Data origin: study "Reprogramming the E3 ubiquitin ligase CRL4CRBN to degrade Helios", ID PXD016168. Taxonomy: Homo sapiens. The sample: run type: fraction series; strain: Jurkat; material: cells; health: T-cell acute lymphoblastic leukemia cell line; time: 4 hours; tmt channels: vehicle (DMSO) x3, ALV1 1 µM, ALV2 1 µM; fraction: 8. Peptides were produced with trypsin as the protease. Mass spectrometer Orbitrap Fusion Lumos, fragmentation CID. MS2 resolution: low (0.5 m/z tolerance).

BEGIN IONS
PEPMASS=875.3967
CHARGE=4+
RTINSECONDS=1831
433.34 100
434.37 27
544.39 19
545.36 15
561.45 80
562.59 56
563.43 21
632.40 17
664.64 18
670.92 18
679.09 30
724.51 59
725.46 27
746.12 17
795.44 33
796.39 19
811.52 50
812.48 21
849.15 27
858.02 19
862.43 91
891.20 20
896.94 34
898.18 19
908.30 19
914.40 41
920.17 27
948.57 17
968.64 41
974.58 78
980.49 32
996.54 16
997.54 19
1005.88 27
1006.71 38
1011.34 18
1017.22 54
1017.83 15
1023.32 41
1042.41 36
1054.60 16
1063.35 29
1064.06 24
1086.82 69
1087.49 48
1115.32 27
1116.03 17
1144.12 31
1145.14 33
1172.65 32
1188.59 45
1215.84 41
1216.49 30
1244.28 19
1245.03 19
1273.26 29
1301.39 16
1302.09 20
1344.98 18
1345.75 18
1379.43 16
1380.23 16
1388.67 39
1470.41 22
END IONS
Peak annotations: 433.34 -> y2 +GK(tmt); 561.45 -> y3 +Q; 724.51 -> y4 +Y; 811.52 -> y5 +S; 746.12 -> y14++; 1005.88 -> y20++; 1063.35 -> y21++ +N; 632.40 -> b5; 795.44 -> b6 +Y; 996.54 -> b9 +GSG; 1086.82 -> b21++; 1115.32 -> b22++ +G; 1215.84 -> b25++ +GGS; 1244.28 -> b26++ +G; 1301.39 -> b28++ +GG; 1344.98 -> b29++ +S; 544.39 -> y3-NH3; 920.17 -> y18-H2O++; 434.37 -> y2 13C; 725.46 -> y4 13C; 796.39 -> b6 13C; 812.48 -> y5 13C
Peptide matches:
- (tmt)-SGGNSYGSGGASYNPGS(fo)HGGYGGGSGGGSSYQGK(tmt): uncertain
- (tmt)-SGGNSYGSGGASYNPGSHGGYGGGS(fo)GGGSSYQGK(tmt): outside chance
- (tmt)-SGGNSYGSGGAS(fo)YNPGSHGGYGGGSGGGSSYQGK(tmt): outside chance
- (tmt)-SGGNSYGSGGASYNPGSHGGYGGGSGGGS(fo)SYQGK(tmt): outside chance
The site of the modification is ambiguous.
Neutral mass: 3497.558 Da